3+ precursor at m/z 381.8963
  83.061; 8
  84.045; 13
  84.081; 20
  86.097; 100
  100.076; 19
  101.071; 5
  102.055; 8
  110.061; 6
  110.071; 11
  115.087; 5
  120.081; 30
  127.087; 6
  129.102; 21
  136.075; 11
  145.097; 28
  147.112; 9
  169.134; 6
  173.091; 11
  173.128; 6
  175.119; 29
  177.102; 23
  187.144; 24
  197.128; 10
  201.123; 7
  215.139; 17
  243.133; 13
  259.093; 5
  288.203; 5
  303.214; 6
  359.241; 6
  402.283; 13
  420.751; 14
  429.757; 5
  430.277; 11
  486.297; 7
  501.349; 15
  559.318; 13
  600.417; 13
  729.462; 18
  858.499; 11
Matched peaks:
m/z 84.045: immonium E-H2O
m/z 84.081: immonium K-NH3
m/z 86.097: immonium L/I
m/z 102.055: immonium E
m/z 145.097: a(2)
m/z 173.091: b(2)
m/z 175.119: y(1)
m/z 187.144: internal TL-CO
m/z 197.128: internal TL-H2O
m/z 215.139: internal TL
m/z 243.133: internal LE
m/z 259.093: internal EE
m/z 303.214: y(2)
m/z 402.283: y(3)
m/z 420.751: y(7)-H2O²⁺
m/z 429.757: y(7)²⁺
m/z 486.297: y(8)²⁺
m/z 501.349: y(4)
m/z 600.417: y(5)
m/z 729.462: y(6)
m/z 858.499: y(7)
ID: ATLEEVVVKR (99%)
Modifications: none
Calculated monoisotopic mass: 1142.6659 Da
Precursor error: +1.0 ppm
Share of listed intensity explained: 65%
Cleavages seen: 8 of 9
Observed mass: 1142.667 Da

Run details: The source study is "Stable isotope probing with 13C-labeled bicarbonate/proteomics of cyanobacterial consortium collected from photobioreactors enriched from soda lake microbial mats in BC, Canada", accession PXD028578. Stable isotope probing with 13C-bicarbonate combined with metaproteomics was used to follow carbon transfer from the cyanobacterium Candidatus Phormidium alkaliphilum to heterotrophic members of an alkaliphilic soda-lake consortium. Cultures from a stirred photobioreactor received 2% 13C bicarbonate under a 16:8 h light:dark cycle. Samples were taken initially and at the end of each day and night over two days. Sample conditions: organism: cyanobacterial consortium (Candidatus Phormidium alkaliphilum with heterotrophic bacteria); material: cell pellet; treatment: 13C-bicarbonate (2% 13C); setting: stirred photobioreactor, 16:8 h light:dark. The digest was prepared with trypsin. Spectra from Q Exactive, fragmentation method HCD.